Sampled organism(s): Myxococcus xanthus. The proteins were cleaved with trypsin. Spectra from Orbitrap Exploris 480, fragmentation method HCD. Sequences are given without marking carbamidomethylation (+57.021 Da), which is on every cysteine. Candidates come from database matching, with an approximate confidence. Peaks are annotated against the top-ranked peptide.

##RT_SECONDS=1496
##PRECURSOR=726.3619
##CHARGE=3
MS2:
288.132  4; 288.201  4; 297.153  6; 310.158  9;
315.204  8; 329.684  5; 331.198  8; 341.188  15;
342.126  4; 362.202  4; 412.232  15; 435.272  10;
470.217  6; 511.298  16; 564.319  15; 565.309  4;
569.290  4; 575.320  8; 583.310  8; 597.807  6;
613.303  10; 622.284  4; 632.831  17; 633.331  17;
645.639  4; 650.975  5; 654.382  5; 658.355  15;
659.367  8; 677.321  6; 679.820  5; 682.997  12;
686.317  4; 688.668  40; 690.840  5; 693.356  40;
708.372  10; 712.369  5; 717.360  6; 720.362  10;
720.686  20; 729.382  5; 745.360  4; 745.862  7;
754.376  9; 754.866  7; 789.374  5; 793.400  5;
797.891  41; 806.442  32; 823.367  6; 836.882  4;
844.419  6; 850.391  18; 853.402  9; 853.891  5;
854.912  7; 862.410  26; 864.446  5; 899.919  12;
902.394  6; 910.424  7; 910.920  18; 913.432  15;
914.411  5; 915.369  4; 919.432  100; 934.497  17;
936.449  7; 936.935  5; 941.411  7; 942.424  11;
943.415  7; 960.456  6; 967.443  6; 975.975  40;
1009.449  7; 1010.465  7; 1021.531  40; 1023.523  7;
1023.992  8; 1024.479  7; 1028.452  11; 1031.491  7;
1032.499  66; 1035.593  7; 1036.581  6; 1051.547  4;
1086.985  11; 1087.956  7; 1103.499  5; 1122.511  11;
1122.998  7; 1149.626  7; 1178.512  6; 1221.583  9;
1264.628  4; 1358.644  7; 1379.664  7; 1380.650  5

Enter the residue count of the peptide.
18 residues.

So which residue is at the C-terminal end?
Arginine, R.

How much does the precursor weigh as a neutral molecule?
Multiplying (m/z − 1.00728) by 3 gives a neutral mass of 2176.064 Da.

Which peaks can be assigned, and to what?
y2: 288.201
y3: 435.272
y4: 564.319
y9^2: 575.320
b5: 583.310
y10^2: 632.831
y10^2 isotope: 633.331
b12-H2O^2: 677.321
b12^2: 686.317
y17^3: 688.668
y5: 693.356
prec-H2O^3: 720.362
prec-NH3^3: 720.686
y12-H2O^2: 745.360
y12-NH3^2: 745.862
y12^2: 754.376
y13-NH3^2: 789.374
y13^2: 797.891
y6: 806.442
y14-H2O^2: 853.402
y14-NH3^2: 853.891
y14^2: 862.410
y15-H2O^2: 910.424
y15-NH3^2: 910.920
b8: 913.432
y15^2: 919.432
y7: 934.497
b16-NH3^2: 936.935
y16^2: 975.975
y8: 1021.531
y17-NH3^2: 1023.992
b9: 1028.452
y17^2: 1032.499
y9: 1149.626

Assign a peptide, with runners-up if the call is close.
* IP[Oxidation]LNESQDDKSQIEEFIR (good)